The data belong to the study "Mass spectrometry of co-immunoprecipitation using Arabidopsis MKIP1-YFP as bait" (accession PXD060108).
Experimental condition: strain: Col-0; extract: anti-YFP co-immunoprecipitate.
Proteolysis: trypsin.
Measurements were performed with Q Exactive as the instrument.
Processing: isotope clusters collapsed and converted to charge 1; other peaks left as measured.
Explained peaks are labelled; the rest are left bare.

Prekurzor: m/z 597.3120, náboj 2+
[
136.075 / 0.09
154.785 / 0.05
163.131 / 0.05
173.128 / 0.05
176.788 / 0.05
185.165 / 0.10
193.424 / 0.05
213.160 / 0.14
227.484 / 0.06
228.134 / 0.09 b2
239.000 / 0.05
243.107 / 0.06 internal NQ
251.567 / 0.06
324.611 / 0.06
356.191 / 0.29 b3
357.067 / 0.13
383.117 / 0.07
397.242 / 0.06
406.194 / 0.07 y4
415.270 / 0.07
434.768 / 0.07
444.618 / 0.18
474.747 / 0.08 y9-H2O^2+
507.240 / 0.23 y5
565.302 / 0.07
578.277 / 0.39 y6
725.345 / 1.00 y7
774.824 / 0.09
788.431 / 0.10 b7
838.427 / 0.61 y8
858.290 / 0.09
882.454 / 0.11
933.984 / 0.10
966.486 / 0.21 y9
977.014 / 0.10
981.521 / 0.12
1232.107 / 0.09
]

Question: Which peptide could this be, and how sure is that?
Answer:
1) LNQIFATSGDK, very high

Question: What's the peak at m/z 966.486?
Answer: The ion y9 accounts for m/z 966.486: the last 9 residues (QIFATSGDK), charge 1+.

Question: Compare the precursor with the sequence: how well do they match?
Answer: The mass error is +0.5 ppm, as the calculated m/z is 597.3117.

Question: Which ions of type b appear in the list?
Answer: b2, b3 and b7.

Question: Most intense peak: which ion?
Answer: Ion y7 is the peak at m/z 725.345: the last 7 residues (FATSGDK), charge 1+.